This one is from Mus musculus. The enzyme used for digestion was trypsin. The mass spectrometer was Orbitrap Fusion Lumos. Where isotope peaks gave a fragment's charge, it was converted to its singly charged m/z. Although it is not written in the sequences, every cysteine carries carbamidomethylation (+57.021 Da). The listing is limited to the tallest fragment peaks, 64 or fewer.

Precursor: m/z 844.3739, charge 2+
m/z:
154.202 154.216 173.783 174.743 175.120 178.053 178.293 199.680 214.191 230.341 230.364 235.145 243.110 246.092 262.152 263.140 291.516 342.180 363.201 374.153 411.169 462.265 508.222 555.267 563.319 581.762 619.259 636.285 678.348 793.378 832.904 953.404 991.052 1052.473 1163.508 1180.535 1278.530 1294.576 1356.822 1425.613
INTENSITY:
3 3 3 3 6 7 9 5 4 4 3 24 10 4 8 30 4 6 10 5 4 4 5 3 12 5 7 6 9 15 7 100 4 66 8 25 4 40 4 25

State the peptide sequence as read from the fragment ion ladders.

The precursor at m/z 844.3739 with charge 2+ has a neutral mass of 1686.733 Da.

Stepping through the y ions from the C-terminus, beginning from water plus a proton (19.018):
y1 175.120: +156.102 = R
y2 262.152: +87.032 = S
y3 363.201: +101.049 = T
y4 462.265: +99.064 = V
y5 563.319: +101.054 = T
y6 678.348: +115.029 = D
y7 793.378: +115.030 = D
y8 953.404: +160.026 = C(+57.02)
y9 1052.473: +99.069 = V
y10 1180.535: +128.062 = Q
y11 1294.576: +114.041 = N
y12 1425.613: +131.037 = M
Step from the last y ion to MH+: 262.13 = tentatively V + Y, order unknown

b series, N-terminal residue first, counted from a proton (1.007):
b2 263.140: +262.133 = tentatively V + Y, order unknown
b4 508.222: +245.082 = tentatively M + N, order unknown
b5 636.285: +128.063 = Q

Putting the steps together: [gap 262.133]MNQVCDDTVTSR. This is not a full sequence.

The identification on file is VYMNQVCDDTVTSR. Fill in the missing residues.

262.133 Da is VY, whose residues add up to 262.132.
The peptide's calculated mass is 1686.734 Da.

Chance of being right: 0.99
What each peak is:
175.120  y1
235.145  a2
243.110  NQ internal
246.092  MN internal
262.152  y2
263.140  b2
342.180  NQV internal
363.201  y3
374.153  MNQ internal
462.265  y4
508.222  b4
563.319  y5
581.762  y10-H2O++
619.259  b5-NH3
636.285  b5
678.348  y6
793.378  y7
953.404  y8
1052.473  y9
1163.508  y10-NH3
1180.535  y10
1294.576  y11
1425.613  y12